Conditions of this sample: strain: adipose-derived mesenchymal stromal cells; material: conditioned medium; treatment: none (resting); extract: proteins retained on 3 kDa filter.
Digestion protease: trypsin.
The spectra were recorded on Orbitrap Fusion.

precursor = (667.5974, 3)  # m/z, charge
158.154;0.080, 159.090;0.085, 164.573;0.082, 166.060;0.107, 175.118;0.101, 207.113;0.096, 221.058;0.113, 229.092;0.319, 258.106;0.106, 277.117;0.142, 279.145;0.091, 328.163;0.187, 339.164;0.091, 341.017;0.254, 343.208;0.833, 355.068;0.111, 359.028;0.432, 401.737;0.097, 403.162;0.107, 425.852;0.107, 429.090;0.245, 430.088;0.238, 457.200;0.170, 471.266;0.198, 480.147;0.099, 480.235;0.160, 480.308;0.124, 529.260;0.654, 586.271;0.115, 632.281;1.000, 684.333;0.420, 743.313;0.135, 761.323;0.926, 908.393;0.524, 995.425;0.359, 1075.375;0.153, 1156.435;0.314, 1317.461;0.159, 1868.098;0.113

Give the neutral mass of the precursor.
Applying (m/z − 1.00728) × 3 yields 1999.770 Da.

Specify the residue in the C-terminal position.
Residue: arginine (R).

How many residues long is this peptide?
Its length is 16 residues.

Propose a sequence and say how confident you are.
NNVEQVC[Carboxymethyl]C[Carboxymethyl]SFEC[Carboxymethyl]QPAR (0.99)

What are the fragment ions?
175.118  y1 +R
343.208  y3 +PA
471.266  y4 +Q
632.281  y5 +C[Carboxymethyl]
761.323  y6 +E
908.393  y7 +F
995.425  y8 +S
1156.435  y9 +C[Carboxymethyl]
1317.461  y10 +C[Carboxymethyl]
229.092  b2 +NN
328.163  b3 +V
457.200  b4 +E
684.333  b6 +QV
743.313  y6-H2O
1075.375  b9-H2O
258.106  internal EQ
277.117  internal FE

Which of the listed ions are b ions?
b2, b3, b4 and b6.

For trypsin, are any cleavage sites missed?
None.

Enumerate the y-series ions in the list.
y1, y3, y4, y5, y6, y7, y8, y9 and y10.